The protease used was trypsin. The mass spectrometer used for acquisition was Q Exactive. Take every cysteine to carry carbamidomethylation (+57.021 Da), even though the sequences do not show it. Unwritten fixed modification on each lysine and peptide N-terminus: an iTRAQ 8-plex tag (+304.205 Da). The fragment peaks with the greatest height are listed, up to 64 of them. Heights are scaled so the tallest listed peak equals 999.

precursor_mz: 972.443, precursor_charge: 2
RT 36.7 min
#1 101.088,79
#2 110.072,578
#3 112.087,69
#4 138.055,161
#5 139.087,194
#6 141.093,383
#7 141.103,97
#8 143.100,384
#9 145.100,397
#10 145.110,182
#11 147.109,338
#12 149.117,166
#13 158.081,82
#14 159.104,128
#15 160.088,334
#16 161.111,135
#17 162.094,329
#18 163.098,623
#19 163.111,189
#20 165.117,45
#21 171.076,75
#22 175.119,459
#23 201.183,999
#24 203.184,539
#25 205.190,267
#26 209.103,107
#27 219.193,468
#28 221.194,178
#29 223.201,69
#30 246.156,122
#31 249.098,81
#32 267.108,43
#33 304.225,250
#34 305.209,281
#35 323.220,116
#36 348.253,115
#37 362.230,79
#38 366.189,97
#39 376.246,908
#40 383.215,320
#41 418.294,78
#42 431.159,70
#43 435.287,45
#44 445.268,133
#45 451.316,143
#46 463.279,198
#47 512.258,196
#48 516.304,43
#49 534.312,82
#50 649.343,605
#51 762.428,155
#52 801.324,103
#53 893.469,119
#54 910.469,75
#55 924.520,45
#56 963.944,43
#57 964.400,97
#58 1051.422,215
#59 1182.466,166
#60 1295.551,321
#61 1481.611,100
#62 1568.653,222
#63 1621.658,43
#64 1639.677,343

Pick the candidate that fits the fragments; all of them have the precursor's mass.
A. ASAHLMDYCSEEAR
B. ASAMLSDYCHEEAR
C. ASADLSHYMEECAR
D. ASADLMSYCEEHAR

Which one? D, ASADLMSYCEEHAR. The counts of b and y ions that match are 7 for A, 9 for B, 11 for C and 17 for D.

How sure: very strong
Explained peaks: 175.12 y1+ +R; 246.16 y2+ +A; 383.22 y3+ +H; 512.26 y4+ +E; 801.32 y6+ +CE; 964.40 y7+ +Y; 1051.42 y8+ +S; 1182.47 y9+ +M; 1295.55 y10+ +L; 1481.61 y12+ +AD; 1568.65 y13+ +S; 376.25 b1+ +A; 463.28 b2+ +S; 534.31 b3+ +A; 649.34 b4+ +D; 762.43 b5+ +L; 893.47 b6+ +M; 366.19 y3-NH3+; 445.27 b2-H2O+; 516.30 b3-H2O+; 348.25 a1+; 435.29 a2+; 963.94 parent-NH3++; 110.07 Imm-H; 112.09 Imm-R-NH3